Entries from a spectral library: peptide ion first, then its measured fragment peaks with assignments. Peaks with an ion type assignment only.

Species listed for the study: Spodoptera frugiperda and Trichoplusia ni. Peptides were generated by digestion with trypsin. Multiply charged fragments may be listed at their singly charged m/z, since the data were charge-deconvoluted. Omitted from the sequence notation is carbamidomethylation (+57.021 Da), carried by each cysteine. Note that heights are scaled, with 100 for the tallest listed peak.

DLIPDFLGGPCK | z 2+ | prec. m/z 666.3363
201.124   19 [a2]
213.087   5 [int PD]
229.118   25 [b2]
342.203   1 [b3]
360.157   5 [int PDF]
404.196   5 [y3]
461.217   6 [y4]
518.239   16 [y5]
631.324   4 [y6]
778.396   11 [y7]
893.414   7 [y8]
990.472   100 [y9]
1103.553   2 [y10]
Conf.: 0.99

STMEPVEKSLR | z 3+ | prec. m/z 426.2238
161.092   12 [a2]
169.134   9 [int PV-28]
175.119   10 [y1]
189.087   3 [b2]
197.129   10 [int PV]
201.125   4 [int SL]
233.095   12 [int TM]
261.090   3 [int ME]
375.235   5 [y3]
503.331   10 [y4]
632.374   27 [y5]
731.442   6 [y6]
828.494   100 [y7]
939.528   30 [y8-18]
Conf.: 0.99

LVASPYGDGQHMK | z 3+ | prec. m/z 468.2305
129.102   4 [y1-18]
130.086   2 [y1-17]
136.076   11 [imm(Y)]
147.113   8 [y1]
171.113   3 [int VA]
185.165   46 [a2]
213.160   11 [b2]
258.146   2 [int VAS]
261.124   8 [y2-17]
415.213   7 [y3]
560.252   7 [y10^2+]
600.297   12 [y5]
715.322   3 [y6]
772.344   47 [y7]
935.403   39 [y8]
1014.444   6 [y9-18]
1032.458   100 [y9]
Conf.: 0.99

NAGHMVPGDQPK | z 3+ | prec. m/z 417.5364
129.102   3 [y1-18]
158.092   4 [a2]
226.155   3 [y2-18]
244.166   18 [y2]
266.126   3 [int AGH]
270.110   7 [int PGD]
326.129   9 [int GHM]
352.174   6 [a4]
354.215   4 [y3-18]
355.200   12 [y3-17]
380.167   15 [b4]
397.162   2 [int AGHM]
398.167   27 [int PGDQ]
483.213   3 [a5]
487.250   2 [y4]
494.183   2 [b5-17]
511.211   8 [b5]
527.249   2 [y5-17]
544.275   33 [y5]
641.325   100 [y6]
740.401   2 [y7]
Conf.: 0.99

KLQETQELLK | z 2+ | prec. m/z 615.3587
129.102   29 [y1-18]
130.087   5 [y1-17]
147.113   13 [y1]
224.175   2 [b2-18]
242.186   3 [b2]
258.110   1 [int QE]
260.197   8 [y2]
341.146   1 [int QET-18]
352.233   1 [b3-18]
359.155   3 [int QET]
370.245   1 [b3]
373.282   3 [y3]
499.285   1 [b4]
502.322   3 [y4]
606.357   1 [precursor-18^2+]
630.387   3 [y5]
728.391   3 [b6]
731.433   5 [y6]
840.409   1 [b7-17]
857.436   19 [b7]
860.472   14 [y7]
952.509   1 [b8-18]
953.498   2 [b8-17]
970.518   32 [b8]
988.530   30 [y8]
1083.606   11 [b9]
1101.618   27 [y9]
1229.712   100 [precursor]
Conf.: 0.99